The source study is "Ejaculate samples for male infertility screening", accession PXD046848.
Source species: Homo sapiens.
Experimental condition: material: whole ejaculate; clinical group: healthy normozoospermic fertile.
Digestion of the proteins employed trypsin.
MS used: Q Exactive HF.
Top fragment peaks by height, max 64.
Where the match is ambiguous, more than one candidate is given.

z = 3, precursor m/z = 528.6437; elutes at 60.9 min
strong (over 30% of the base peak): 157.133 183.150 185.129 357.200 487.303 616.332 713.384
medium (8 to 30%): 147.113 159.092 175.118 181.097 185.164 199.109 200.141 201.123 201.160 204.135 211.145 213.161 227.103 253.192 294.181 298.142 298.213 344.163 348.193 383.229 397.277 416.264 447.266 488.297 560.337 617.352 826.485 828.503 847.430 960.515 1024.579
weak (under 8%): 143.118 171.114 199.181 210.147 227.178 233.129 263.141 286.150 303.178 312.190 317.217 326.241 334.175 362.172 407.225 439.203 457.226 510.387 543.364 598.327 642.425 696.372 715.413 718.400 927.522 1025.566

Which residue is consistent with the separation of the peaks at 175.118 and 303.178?
A difference of 128.060 is observed; it matches glutamine (Q), residue mass 128.059.

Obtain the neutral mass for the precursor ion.
With 1.00728 as the proton mass, (m/z − 1.00728) × 3 = 1582.909 Da.

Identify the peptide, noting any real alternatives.
ALLVYPTLPEALQR 0.99

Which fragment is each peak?
y6 at 713.38, a2 at 157.13, y4 at 487.30, y6^2 at 357.20, internal-LP-CO at 183.15, b2 at 185.13, y5 at 616.33, b3 at 298.21, internal-PT at 199.11, y1 at 175.12, internal-PE at 227.10, internal-PT-H2O at 181.10, internal-PTL-H2O at 294.18, b4 at 397.28, y9 at 1024.58, internal-LV-CO at 185.16, internal-LV at 213.16, internal-LP at 211.15, y6-H2O^2 at 348.19, internal-YPT-H2O at 344.16, y3 at 416.26, y7 at 826.49, internal-PEA at 298.14, b5 at 560.34, y2-NH3 at 286.15, internal-PT-CO at 171.11, internal-VY at 263.14, y8 at 927.52, internal-PTL at 312.19, y5-H2O at 598.33, internal-LLV at 326.24, y6-NH3 at 696.37, internal-YPT at 362.17, y2 at 303.18

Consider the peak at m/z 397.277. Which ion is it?
The peak at m/z 397.277 is the ion b4, which here means the first 4 residues (ALLV), charge 1+.

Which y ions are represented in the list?
y1, y2, y3, y4, y5, y6, y7, y8 and y9.

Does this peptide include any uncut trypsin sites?
Count: 0.